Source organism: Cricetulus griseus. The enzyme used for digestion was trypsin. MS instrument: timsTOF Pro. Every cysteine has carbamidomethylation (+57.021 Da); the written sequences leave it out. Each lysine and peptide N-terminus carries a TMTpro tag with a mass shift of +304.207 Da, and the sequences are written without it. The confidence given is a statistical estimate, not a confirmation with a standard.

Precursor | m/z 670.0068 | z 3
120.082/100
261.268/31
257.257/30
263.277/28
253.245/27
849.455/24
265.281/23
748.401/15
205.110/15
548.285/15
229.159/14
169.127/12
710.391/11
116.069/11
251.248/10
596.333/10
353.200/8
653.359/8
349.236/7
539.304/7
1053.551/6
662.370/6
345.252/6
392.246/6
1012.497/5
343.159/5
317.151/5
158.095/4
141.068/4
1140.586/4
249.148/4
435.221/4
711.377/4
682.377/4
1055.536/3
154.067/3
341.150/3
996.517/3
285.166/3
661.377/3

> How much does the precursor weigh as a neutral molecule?
2006.999 Da. Working: subtract the proton mass 1.00728 from the m/z, then multiply by 3.

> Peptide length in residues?
Its length is 17 residues.

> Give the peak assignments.
* 120.082 = Imm-F
* 849.455 = y(7)
* 748.401 = y(6)
* 548.285 = y(4)
* 710.391 = b(5)
* 596.333 = b(3)
* 653.359 = b(4)
* 1053.551 = y(9)
* 392.246 = b(1)
* 1012.497 = b(9)
* 158.095 = y(1)-NH3
* 1140.586 = y(10)
* 996.517 = y(8)
* 661.377 = y(5)

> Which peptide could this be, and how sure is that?
SFGGGTGSGFTSLLMER 99%

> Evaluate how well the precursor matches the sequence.
-3.5 ppm, based on a calculated m/z of 670.0091.

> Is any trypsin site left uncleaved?
The peptide contains none.

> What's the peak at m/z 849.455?
You are looking at y(7) at m/z 849.455, which corresponds to the last 7 residues (TSLLMER), charge 1+.